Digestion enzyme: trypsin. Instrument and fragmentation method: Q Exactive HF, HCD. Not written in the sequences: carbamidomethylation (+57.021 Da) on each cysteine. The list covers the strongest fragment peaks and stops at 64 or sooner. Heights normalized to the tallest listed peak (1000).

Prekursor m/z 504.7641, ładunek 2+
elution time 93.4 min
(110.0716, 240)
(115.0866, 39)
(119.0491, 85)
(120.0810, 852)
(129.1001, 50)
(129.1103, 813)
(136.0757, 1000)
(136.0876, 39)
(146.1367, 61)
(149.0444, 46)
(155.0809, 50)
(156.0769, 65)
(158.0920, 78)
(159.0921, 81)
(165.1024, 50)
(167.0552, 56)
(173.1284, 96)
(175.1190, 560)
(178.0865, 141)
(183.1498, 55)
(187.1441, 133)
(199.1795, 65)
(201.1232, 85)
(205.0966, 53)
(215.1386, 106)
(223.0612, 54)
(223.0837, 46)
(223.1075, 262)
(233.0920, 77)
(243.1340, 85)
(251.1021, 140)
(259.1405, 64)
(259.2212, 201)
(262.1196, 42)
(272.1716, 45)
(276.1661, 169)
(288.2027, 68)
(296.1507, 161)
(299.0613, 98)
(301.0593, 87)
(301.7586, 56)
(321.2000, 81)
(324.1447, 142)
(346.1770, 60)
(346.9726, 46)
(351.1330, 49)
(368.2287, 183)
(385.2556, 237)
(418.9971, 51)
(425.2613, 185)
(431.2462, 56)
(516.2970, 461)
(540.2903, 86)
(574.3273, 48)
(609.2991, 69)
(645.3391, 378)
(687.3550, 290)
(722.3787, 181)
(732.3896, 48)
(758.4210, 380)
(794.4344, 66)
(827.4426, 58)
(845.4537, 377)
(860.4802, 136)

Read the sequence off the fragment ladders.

Given a precursor m/z of 504.7641 and a charge of 2+, the neutral mass equals 1007.514 Da.

y ladder from the C-terminus, baseline water + proton = 19.018:
y1 175.1190: +156.1012 = R
y2 288.2027: +113.0837 = L/I
y3 385.2556: +97.0529 = P
y4 516.2970: +131.0414 = M
y5 645.3391: +129.0421 = E
y6 758.4210: +113.0819 = L/I
y7 845.4537: +87.0327 = S
From the last y ion to the intact peptide (MH+): 163.07 = Y

The spectrum matches YSLEMPIR, whose calculated mass is 1007.511 Da. The ladders do not distinguish L from I.

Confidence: 99%
Annotation:
175.12  y1 +R
288.20  y2 +I
385.26  y3 +P
516.30  y4 +M
645.34  y5 +E
758.42  y6 +L
845.45  y7 +S
251.10  b2 +YS
158.09  y1-NH3
368.23  y3-NH3
827.44  y7-H2O
233.09  b2-H2O
346.18  b3-H2O
223.11  a2
173.13  int SL-CO
201.12  int SL
215.14  int LE-CO
243.13  int LE
136.08  Y immonium